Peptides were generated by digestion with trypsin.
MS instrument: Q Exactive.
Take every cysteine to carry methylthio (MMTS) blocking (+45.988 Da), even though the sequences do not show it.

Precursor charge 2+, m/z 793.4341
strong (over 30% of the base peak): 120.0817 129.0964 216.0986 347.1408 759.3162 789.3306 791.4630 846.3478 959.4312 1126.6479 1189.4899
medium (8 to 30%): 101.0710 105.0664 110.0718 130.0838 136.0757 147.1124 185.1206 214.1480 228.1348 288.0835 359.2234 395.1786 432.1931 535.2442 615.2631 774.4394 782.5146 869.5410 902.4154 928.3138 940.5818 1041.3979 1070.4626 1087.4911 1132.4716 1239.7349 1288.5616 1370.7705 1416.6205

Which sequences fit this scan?
SQMLGEASPVNIVLK
Certainty: 99%
Close rivals: n/a

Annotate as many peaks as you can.
immonium Q at 101.0710; y1-NH3 at 130.0838; y1 at 147.1124; b2 at 216.0986; b3 at 347.1408; y7 at 782.5146; y8 at 869.5410; y9 at 940.5818; y11 at 1126.6479; y12 at 1239.7349; y13 at 1370.7705

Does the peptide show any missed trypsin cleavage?
None present.